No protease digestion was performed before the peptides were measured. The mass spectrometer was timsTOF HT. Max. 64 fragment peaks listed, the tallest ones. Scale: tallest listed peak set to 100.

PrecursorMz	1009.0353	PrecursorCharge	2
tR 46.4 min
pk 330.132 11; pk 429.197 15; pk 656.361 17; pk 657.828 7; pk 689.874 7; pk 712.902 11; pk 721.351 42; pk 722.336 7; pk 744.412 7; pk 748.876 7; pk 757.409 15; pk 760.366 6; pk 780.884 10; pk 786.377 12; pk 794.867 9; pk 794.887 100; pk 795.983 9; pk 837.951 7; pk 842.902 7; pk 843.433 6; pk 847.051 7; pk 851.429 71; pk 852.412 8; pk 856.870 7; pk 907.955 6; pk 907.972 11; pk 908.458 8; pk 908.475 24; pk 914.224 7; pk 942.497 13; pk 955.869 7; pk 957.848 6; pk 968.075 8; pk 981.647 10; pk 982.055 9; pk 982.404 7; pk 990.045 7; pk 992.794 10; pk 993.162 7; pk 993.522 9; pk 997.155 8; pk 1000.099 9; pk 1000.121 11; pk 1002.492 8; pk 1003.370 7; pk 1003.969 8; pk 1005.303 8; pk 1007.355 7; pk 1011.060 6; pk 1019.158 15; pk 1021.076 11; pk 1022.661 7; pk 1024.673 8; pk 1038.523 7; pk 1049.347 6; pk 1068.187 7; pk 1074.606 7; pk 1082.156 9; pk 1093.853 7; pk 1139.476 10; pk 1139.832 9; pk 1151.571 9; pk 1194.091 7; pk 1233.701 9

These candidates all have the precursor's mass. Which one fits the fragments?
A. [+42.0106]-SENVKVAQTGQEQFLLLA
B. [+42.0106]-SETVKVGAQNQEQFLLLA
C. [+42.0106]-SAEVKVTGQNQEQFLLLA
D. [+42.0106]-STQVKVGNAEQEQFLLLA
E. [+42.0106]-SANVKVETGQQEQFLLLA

C, which is [+42.0106]-SAEVKVTGQNQEQFLLLA.

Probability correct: 99%
Fragment assignments:
| m/z | ion |
|---|---|
| 330.132 | b3 |
| 429.197 | b4 |
| 656.361 | b6 |
| 721.351 | b13^2+ |
| 757.409 | b7 |
| 786.377 | b14-NH3^2+ |
| 794.887 | b14^2+ |
| 842.902 | b15-NH3^2+ |
| 851.429 | b15^2+ |
| 907.972 | b16^2+ |
| 908.475 | b16^2+ iso1 |
| 942.497 | b9 |
| 1038.523 | b10-H2O |